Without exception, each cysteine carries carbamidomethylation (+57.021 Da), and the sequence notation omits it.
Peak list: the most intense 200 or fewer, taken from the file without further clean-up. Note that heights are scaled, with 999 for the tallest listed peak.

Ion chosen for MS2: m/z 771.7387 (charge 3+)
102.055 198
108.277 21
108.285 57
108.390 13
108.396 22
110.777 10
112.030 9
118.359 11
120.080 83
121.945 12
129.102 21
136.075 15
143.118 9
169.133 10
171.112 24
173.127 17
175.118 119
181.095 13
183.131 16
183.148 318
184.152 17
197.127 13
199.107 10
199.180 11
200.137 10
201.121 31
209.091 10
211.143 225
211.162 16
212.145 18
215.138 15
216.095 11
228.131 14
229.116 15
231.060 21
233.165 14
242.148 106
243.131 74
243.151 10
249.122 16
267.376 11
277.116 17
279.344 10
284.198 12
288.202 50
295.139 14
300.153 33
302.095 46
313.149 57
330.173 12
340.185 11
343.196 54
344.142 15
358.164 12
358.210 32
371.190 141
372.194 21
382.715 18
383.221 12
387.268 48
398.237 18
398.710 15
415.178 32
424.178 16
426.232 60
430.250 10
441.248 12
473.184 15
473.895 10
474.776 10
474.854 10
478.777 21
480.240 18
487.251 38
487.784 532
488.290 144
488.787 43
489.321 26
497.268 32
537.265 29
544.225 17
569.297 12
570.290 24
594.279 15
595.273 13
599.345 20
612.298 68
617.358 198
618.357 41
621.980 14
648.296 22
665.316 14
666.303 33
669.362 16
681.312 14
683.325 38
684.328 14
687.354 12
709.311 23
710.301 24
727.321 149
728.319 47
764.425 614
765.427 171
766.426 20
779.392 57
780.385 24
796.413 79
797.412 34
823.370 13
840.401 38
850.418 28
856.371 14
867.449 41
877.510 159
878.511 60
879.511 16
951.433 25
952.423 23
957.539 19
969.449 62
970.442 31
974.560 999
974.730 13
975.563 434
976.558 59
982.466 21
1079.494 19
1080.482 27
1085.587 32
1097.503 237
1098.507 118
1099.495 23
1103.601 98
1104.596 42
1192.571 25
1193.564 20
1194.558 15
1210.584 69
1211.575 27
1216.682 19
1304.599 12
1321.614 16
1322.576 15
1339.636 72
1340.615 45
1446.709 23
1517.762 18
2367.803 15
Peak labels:
y1: 175.118
y2: 288.202
y3: 387.268
y5: 617.358
y6: 764.425
y6 2+: 382.715
y7: 877.510
y8: 974.560
y8 2+: 487.784
y9: 1103.601
y10: 1216.682
y13: 1517.762
b3: 242.148
b4: 371.190
b7: 683.325
b8: 796.413
b9: 867.449
b11: 1097.503
b12: 1210.584
b13: 1339.636
y5-H2O: 599.345
y7-H2O 2+: 430.250
y8-NH3: 957.539
y8-H2O 2+: 478.777
y9-H2O: 1085.587
b7-H2O: 665.316
b7-NH3: 666.303
b8-NH3: 779.392
b9-NH3: 850.418
b11-H2O: 1079.494
b11-NH3: 1080.482
b12-H2O: 1192.571
b13-H2O: 1321.614
a4: 343.196
GL-CO internal: 143.118
GL internal: 171.112
TV-CO internal: 173.127
PT-H2O internal: 181.095
PL-CO internal: 183.148
PT internal: 199.107
NL-CO internal: 200.137
TV internal: 201.121
PL internal: 211.143
LE-CO internal: 215.138
TN internal: 216.095
NL internal: 228.131
DL internal: 229.116
DD internal: 231.060
LE internal: 243.131
FE-CO internal: 249.122
FE internal: 277.116
PTN-H2O internal: 295.139
GLE internal: 300.153
ADD internal: 302.095
PTN internal: 313.149
LEP internal: 340.185
DDL internal: 344.142
PLF internal: 358.210
LADD internal: 415.178
PTNL internal: 426.232
DDLE internal: 473.184
EPLF internal: 487.251
PTNLA internal: 497.268
PTNLAD internal: 612.298
imm. E: 102.055
imm. F: 120.080
PL-CO internal 13C: 184.152
PL internal 13C: 212.145
b3 13C: 243.151
b4 13C: 372.194
y8 2+ 13C: 488.290
y8 2+ 13C2: 488.787
y5 13C: 618.357
b7 13C: 684.328
y6 13C: 765.427
y6 13C2: 766.426
b8 13C: 797.412
y7 13C: 878.511
y7 13C2: 879.511
y8 13C: 975.563
y8 13C2: 976.558
b11 13C: 1098.507
y9 13C: 1104.596
ID: AGLEPTNLADDLEPLFETVIR, probability 0.99
Elemental formula: C103H165N25O35 | Share of listed intensity explained: 83% | Protein's organism: Marchantia polymorpha | Order not fixed by the main ion series: A1-L3, P5-N7, E17-T18

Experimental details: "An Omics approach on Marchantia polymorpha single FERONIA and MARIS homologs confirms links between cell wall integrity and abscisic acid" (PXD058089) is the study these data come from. The specimen is from Marchantia polymorpha. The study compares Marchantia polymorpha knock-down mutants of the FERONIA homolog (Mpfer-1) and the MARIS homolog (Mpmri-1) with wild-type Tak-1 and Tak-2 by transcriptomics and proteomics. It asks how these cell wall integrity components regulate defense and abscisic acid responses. The sample: run type: fraction series; material: thallus with rhizoids; pooled conditions: Tak-1, Tak-2, Mpfer-1, Mpmri-1; extract: strong cation exchange fractionation; fraction: SCX fraction 7. Digestion of the proteins employed trypsin. Precursors were fragmented using HCD; instrument: Q Exactive Plus.